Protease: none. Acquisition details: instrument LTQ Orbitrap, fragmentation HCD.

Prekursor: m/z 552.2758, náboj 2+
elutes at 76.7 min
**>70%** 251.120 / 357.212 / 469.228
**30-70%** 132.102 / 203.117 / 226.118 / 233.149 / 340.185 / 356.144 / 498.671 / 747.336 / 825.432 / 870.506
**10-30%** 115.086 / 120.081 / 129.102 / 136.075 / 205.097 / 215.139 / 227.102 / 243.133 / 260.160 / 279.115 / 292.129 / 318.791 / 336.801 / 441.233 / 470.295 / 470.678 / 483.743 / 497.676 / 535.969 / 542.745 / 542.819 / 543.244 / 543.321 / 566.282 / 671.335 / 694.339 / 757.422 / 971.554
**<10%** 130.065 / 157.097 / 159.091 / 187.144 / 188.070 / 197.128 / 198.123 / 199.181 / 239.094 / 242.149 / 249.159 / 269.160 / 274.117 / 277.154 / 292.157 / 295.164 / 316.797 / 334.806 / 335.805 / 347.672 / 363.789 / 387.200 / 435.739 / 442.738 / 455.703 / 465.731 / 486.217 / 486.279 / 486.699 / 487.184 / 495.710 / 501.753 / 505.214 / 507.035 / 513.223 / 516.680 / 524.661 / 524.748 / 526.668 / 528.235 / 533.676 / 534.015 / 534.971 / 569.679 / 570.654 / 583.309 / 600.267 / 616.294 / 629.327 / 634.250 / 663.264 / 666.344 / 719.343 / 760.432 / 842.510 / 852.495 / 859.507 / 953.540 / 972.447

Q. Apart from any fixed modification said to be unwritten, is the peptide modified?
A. No modifications to list.

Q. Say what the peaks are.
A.
  132.102 y1
  260.160 y2
  357.212 y3
  470.295 y4
  825.432 y7
  279.115 b2
  505.214 b4
  634.250 b5
  747.336 b6
  972.447 b8
  242.149 y2-H2O
  243.133 y2-NH3
  340.185 y3-NH3
  251.120 a2
  719.343 a6
  356.144 int PEE
  469.228 int PEEL
  487.184 int MPEE
  566.282 int PEELP
  694.339 int PEELPQ
  120.081 Imm-F

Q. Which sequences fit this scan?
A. FMPEELPQL
Match confidence: confident
Next best: none

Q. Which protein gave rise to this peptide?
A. Threonine synthase-like 2 (THNSL2, Q86YJ6), residues 30 to 38.